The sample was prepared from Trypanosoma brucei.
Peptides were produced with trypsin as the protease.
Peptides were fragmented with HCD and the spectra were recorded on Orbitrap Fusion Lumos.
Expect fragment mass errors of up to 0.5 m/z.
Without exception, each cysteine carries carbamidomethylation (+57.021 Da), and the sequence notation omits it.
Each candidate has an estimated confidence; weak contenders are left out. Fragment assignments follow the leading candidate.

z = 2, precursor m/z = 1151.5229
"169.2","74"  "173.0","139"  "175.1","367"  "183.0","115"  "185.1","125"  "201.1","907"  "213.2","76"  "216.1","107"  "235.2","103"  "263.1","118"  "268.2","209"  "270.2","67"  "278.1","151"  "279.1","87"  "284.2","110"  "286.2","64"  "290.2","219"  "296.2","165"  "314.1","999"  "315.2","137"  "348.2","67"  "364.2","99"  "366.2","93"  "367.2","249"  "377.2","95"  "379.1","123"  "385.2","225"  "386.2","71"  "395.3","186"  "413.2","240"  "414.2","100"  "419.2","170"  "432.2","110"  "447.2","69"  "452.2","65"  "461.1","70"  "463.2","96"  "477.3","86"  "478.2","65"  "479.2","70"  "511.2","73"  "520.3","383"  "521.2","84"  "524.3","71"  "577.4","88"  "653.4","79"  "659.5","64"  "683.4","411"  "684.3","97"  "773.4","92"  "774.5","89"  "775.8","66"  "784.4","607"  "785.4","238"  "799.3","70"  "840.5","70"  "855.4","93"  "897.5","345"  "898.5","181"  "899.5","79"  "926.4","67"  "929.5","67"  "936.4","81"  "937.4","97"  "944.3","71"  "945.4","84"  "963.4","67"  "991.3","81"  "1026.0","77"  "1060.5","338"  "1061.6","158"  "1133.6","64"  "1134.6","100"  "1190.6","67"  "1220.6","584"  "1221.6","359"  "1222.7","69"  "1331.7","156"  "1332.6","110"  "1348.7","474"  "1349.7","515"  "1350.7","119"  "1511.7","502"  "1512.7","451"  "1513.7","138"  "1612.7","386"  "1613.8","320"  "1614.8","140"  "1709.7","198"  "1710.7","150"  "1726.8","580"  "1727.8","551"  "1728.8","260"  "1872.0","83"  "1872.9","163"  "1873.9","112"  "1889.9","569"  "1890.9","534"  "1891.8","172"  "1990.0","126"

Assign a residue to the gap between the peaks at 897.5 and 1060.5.
Subtraction gives 163.0, which matches the residue mass of tyrosine (Y) (163.1).

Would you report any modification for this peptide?
No, there is none to report.

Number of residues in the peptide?
Length: 18 residues.

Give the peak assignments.
175.1 [y1], 290.2 [y2], 419.2 [y3], 520.3 [y4], 683.4 [y5], 784.4 [y6], 897.5 [y7], 1060.5 [y8], 1220.6 [y9], 1348.7 [y10], 1511.7 [y11], 1612.7 [y12], 1726.8 [y13], 1889.9 [y14], 945.4 [y14^2+], 201.1 [b2], 314.1 [b3], 413.2 [b4], 1709.7 [y13-NH3], 1872.9 [y14-NH3], 183.0 [b2-H2O], 296.2 [b3-H2O], 395.3 [b4-H2O], 773.4 [b7-H2O], 937.4 [b8-NH3], 173.0 [a2], 286.2 [a3], 385.2 [a4], 926.4 [a8], 936.4 [b8-H2O or y14-H2O^2+], 521.2 [y4 isotope], 684.3 [y5 isotope], 785.4 [y6 isotope], 898.5 [y7 isotope], 1061.6 [y8 isotope], 1221.6 [y9 isotope], 1512.7 [y11 isotope], 1613.8 [y12 isotope], 1710.7 [y13-NH3 isotope], 1727.8 [y13 isotope], 1873.9 [y14-NH3 isotope], 1890.9 [y14 isotope]

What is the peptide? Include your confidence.
1) EAIVYNTYQCYLTYTEDR (prob. 99%)

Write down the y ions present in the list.
y1, y2, y3, y4, y5, y6, y7, y8, y9, y10, y11, y12, y13 and y14.

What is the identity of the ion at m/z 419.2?
m/z 419.2 is y3: the last 3 residues (EDR), charge 1+.